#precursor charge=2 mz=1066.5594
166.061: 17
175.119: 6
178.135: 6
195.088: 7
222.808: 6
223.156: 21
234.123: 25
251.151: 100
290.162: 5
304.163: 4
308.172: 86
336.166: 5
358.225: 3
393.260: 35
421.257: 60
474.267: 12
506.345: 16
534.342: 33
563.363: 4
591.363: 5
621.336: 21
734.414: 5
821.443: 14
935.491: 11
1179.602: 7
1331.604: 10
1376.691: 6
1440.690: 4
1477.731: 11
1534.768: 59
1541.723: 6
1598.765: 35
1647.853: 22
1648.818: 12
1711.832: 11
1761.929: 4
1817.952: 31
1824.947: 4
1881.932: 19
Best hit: LHGLIGTNM[Oxidation]IMNSIFGLER, favoured, 80%; LHGLIGTNMIM[Oxidation]NSIFGLER, outside chance, 20%
Same sequence; the site is what is uncertain.
Source protein: Cyclic di-AMP receptor B (darB, O31698) | Observed mass: 2131.104 Da
Ion assignments (top candidate):
175.119  y(1)
195.088  int HG
223.156  a(2)
251.151  b(2)
290.162  b(3)-H2O
304.163  y(2)
308.172  b(3)
393.260  a(4)
421.257  b(4)
474.267  y(4)
506.345  a(5)
534.342  b(5)
563.363  a(6)
591.363  b(6)
621.336  y(5)
734.414  y(6)
821.443  y(7)
935.491  y(8)
1179.602  y(10)
1376.691  y(12)-CH4SO
1440.690  y(12)
1534.768  y(14)-CH4SO
1541.723  y(13)
1598.765  y(14)
1647.853  y(15)-CH4SO
1711.832  y(15)
1817.952  y(17)-CH4SO
1824.947  y(16)
1881.932  y(17)

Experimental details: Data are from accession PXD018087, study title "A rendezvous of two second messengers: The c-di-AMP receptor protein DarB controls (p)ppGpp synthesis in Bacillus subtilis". Sample origin: Bacillus subtilis subsp. subtilis str. 168. Sample conditions: strain: 168; material: affinity pull-down eluate; extract: SDS-PAGE gel band, in-gel trypsin digest. Protease for the digest: trypsin. Fragmentation = HCD.